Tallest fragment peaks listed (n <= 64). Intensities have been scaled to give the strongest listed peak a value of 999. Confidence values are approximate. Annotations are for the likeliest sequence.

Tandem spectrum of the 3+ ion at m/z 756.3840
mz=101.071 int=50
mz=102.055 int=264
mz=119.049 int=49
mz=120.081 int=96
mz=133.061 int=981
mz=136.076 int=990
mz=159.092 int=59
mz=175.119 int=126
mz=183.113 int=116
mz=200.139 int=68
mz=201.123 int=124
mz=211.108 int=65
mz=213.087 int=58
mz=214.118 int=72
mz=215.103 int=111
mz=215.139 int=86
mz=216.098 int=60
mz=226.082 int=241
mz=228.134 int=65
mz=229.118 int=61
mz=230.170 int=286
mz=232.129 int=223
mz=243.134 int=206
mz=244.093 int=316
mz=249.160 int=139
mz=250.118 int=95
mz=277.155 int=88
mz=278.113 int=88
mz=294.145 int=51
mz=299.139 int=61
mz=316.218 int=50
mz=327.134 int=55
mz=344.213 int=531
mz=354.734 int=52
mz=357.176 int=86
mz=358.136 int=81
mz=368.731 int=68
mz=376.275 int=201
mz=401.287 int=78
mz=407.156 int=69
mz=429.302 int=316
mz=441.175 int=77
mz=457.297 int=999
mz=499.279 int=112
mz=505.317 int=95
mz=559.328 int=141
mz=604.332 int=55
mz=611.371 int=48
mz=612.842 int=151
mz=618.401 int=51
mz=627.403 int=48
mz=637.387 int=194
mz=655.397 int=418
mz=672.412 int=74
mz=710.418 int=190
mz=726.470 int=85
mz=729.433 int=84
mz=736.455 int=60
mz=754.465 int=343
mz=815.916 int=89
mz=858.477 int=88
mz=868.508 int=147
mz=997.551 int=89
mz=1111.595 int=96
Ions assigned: 133.061 is y1 +N | 232.129 is y2 +V | 344.213 is b1 +[+229.1629]-N | 457.297 is b2 +I | 655.397 is b4 +PT | 754.465 is b5 +V | 868.508 is b6 +N | 997.551 is b7 +E | 1111.595 is b8 +N | 214.118 is y2-H2O | 215.103 is y2-NH3 | 637.387 is b4-H2O | 736.455 is b5-H2O | 316.218 is a1 | 429.302 is a2 | 627.403 is a4 | 726.470 is a5 | 183.113 is int TV-H2O | 200.139 is int NL-CO | 201.123 is int TV | 211.108 is int EV-H2O | 215.139 is int LE-CO | 216.098 is int NE-CO | 226.082 is int NE-H2O | 228.134 is int NL | 229.118 is int EV | 243.134 is int LE | 244.093 is int NE | 249.160 is int YL-CO | 250.118 is int NY-CO | 277.155 is int YL | 278.113 is int NY | 299.139 is int YY-CO | 327.134 is int YY | 357.176 is int ENL | 358.136 is int NEN | 407.156 is int ENY | 441.175 is int NYY | 102.055 is imm E | 136.076 is imm Y | 230.170 is cleaved tag
Suggested sequence: [+229.1629]-NIPTVNENLENYYLEVN
Est. probability: 99%
Alternative assignments: none close
Modified residues: a TMT 6/10/11-plex tag on the N-terminus | Molecular formula: C98[13C]4H156N23[15N]O34 | Calculated monoisotopic mass: 2266.1320 Da | Mass error: -0.8 ppm | Share of listed intensity explained: 81% | Backbone bonds with an ion: 9 of 16 | Protein match: Lumican (LUM, P51884) | Termini: one end was not made by the enzyme

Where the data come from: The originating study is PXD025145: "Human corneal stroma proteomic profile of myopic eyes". Sample species: Homo sapiens. Digest: trypsin. The spectra come from Q Exactive, and fragmentation was by HCD.